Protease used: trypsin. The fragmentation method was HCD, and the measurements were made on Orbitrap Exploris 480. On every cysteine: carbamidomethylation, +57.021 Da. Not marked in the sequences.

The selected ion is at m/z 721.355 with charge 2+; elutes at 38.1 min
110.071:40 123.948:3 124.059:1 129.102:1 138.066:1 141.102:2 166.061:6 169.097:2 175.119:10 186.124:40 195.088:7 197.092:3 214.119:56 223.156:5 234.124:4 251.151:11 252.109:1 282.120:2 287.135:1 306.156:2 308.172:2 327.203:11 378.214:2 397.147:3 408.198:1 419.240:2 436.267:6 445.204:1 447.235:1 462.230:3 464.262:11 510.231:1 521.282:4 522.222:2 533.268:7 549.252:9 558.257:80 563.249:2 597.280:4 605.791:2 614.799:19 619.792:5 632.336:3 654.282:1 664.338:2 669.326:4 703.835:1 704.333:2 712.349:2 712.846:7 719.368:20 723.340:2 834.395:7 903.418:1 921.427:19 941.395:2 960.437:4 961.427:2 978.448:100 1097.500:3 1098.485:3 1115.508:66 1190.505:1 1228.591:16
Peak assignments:
mz,ion
110.071,immonium H
175.119,y1
186.124,a2
195.088,int(HG)
197.092,b2-NH3
214.119,b2
223.156,int(IH-CO)
251.151,int(IH)
282.120,int(HGS)
287.135,y2-NH3
308.172,int(IHG)
327.203,b3
397.147,int(HGSD)
436.267,a4
445.204,y4-NH3
447.235,b4-NH3
462.230,y4
464.262,b4
521.282,b5
533.268,y5
549.252,y11-H2O²⁺
558.257,y11²⁺
605.791,y12-H2O²⁺
614.799,y12²⁺
632.336,y6
664.338,y13²⁺
712.349,parent-H2O²⁺
712.846,parent-NH3²⁺
719.368,y7
723.340,b7
834.395,y8
903.418,y9-H2O
921.427,y9
960.437,y10-H2O
961.427,y10-NH3
978.448,y10
1097.500,y11-H2O
1098.485,y11-NH3
1115.508,y11
1228.591,y12
Top candidate: NVIHGSDSVASAER, confident, 99%
Mods: none
Formula: C58H96N20O23
Calculated mass: 1440.6957 Da
Share of listed intensity explained: 92%
Cleavages seen: 11 of 13
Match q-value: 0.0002
Measured neutral mass: 1440.695 Da
Stretches of unproven order: S11-E13